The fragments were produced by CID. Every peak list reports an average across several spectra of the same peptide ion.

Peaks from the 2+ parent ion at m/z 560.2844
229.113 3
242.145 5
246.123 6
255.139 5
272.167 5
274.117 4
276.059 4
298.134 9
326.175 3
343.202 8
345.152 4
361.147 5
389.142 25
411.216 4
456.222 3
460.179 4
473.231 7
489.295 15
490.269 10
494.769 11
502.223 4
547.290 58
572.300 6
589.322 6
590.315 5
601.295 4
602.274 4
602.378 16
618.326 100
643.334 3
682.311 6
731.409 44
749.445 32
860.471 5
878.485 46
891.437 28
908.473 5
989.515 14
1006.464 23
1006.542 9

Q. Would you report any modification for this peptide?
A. Yes. What should be reported: carbamidomethylation on C3.

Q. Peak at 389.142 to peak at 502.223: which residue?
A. That is a gap of 113.081, so it matches leucine or isoleucine (L/I) (residue mass 113.084).

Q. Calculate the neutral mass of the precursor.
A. Take the m/z, subtract 1.00728, multiply what remains by 2, and you get 1118.554 Da.

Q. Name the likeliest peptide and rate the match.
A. LDC(+57.02)LAGFAPR, almost certain, 99%

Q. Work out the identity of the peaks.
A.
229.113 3 b2
242.145 5 int(LAG)
246.123 6 int(C(+57.02)L-CO)
255.139 5 y2-NH3
272.167 5 y2
274.117 4 int(C(+57.02)L)
276.059 4 int(DC(+57.02))
298.134 9 unassigned
326.175 3 y3-NH3
343.202 8 y3
345.152 4 int(C(+57.02)LA)
361.147 5 a3
389.142 25 b3
411.216 4 unassigned
456.222 3 unassigned
460.179 4 int(DC(+57.02)LA)
473.231 7 unassigned
489.295 15 unassigned
490.269 10 y4
494.769 11 unassigned
502.223 4 b4
547.290 58 y5
572.300 6 unassigned
589.322 6 unassigned
590.315 5 unassigned
601.295 4 y6-NH3
602.274 4 unassigned
602.378 16 unassigned
618.326 100 y6
643.334 3 unassigned
682.311 6 unassigned
731.409 44 y7
749.445 32 unassigned
860.471 5 unassigned
878.485 46 unassigned
891.437 28 y8
908.473 5 unassigned
989.515 14 unassigned
1006.464 23 y9
1006.542 9 unassigned

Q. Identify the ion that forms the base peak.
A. The ion observed at m/z 618.326 is y6. It represents the last 6 residues (AGFAPR), charge 1+.

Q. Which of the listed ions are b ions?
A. b2, b3 and b4.